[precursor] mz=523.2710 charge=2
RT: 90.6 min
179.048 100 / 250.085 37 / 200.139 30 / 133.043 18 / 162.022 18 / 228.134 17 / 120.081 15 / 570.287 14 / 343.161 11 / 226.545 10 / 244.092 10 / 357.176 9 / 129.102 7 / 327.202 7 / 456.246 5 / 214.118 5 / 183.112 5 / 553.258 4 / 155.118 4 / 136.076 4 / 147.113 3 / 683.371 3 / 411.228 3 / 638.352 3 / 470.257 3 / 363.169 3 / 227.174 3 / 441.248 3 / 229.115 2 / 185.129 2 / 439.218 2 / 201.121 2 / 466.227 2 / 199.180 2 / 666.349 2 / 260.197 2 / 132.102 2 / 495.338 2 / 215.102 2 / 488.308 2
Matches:
* NIVNEILAC(cam), probability 99%
Modifications: carbamidomethylation on C9
Error: +0.1 ppm
From protein: Phosphomannomutase (Ferpe_0261, H9UA64)
Position in protein: 475-483
Protein's organism: Fervidobacterium pennivorans
Measured neutral mass: 1044.527 Da
Residues whose order the peaks leave open: N1-I2
Peak identities:
- y1, 179.048
- y2, 250.085
- y3, 363.169
- b2, 228.134
- b3, 327.202
- b4, 441.248
- b5, 570.287
- b6, 683.371
- b5-NH3, 553.258
- b6-NH3, 666.349
- a2, 200.139
- internal LA, 185.129
- internal IL-CO, 199.180
- internal VN, 214.118
- internal IL, 227.174
- internal NE, 244.092
- internal VNE, 343.161
- internal NEI, 357.176
- internal IVNE, 456.246
- internal NEIL, 470.257
- imm. C(cam), 133.043

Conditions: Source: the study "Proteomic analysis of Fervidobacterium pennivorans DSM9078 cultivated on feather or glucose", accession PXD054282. Sample origin: Fervidobacterium pennivorans DSM 9078. Conditions of this sample: strain: DSM 9078; genome: CP003260. The proteins underwent trypsin digestion. The mass spectrometer used for acquisition was Orbitrap Exploris 480.